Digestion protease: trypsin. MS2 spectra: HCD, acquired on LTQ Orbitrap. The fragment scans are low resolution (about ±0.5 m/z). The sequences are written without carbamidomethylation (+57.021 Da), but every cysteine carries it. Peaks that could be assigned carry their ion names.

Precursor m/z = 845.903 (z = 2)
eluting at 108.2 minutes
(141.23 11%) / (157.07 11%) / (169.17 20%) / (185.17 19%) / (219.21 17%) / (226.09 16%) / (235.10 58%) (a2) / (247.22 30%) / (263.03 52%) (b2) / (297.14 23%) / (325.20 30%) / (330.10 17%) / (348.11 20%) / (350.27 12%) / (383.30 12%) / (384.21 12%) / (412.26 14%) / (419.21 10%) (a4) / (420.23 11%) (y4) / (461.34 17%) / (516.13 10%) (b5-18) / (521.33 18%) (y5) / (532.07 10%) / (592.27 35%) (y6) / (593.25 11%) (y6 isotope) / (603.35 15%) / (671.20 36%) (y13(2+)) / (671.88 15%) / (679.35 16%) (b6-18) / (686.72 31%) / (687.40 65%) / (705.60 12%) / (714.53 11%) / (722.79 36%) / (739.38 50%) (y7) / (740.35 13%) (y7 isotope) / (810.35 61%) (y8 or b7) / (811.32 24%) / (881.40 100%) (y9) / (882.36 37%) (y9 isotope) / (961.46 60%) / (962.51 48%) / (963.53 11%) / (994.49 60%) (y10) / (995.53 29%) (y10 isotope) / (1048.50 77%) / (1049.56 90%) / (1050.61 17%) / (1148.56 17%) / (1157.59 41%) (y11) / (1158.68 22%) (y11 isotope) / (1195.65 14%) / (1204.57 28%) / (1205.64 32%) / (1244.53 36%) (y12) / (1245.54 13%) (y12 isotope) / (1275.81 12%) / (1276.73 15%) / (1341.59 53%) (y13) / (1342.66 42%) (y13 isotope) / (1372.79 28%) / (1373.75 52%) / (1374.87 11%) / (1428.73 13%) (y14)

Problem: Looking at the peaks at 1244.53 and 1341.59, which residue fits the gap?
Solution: Spacing 97.06 -> proline (P), residue mass 97.05.

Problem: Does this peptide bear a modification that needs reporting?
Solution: Modifications to report: none.

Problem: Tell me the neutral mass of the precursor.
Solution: 1689.791 Da, i.e. (m/z − 1.00728) × 2.

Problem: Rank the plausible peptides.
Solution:
#1 DFSPSYLAAFATSGEK - 99%

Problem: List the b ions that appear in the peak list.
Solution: b2.

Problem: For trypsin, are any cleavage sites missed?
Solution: No missed cleavages.

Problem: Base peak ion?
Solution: m/z 881.40, ion y9, the last 9 residues (AAFATSGEK), charge 1+.

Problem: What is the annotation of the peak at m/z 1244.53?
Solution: The ion observed at m/z 1244.53 is y12. It represents the last 12 residues (SYLAAFATSGEK), charge 1+.